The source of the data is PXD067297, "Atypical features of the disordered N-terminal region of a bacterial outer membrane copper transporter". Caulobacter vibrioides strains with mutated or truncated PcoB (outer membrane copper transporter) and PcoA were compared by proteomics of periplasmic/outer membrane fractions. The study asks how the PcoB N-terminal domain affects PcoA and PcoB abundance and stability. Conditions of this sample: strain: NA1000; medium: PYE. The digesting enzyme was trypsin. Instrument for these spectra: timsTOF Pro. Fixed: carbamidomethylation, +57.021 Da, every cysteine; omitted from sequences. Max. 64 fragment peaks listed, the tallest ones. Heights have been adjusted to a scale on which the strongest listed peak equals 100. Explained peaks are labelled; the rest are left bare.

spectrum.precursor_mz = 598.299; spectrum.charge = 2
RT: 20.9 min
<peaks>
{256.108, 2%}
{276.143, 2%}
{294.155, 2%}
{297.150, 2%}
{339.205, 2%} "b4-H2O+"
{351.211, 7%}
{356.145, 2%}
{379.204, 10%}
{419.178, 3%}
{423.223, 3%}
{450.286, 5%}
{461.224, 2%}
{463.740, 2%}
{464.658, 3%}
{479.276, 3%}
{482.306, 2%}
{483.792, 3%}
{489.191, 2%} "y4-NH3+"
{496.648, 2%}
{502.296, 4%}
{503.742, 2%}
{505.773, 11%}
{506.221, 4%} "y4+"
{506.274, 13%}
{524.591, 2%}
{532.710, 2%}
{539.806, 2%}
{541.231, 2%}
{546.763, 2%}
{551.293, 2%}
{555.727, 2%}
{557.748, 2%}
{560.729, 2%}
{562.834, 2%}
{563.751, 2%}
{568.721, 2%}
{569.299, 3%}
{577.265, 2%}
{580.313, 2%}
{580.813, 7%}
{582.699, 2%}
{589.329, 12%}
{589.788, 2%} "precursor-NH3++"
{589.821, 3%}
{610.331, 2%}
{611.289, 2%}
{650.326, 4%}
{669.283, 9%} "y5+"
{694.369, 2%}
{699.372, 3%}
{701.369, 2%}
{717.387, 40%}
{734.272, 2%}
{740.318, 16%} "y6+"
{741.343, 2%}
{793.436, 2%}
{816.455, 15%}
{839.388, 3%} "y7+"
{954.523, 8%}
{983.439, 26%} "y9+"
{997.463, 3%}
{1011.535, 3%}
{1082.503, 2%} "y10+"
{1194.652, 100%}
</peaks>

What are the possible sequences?
1. IVSGVAYSRDE (99%)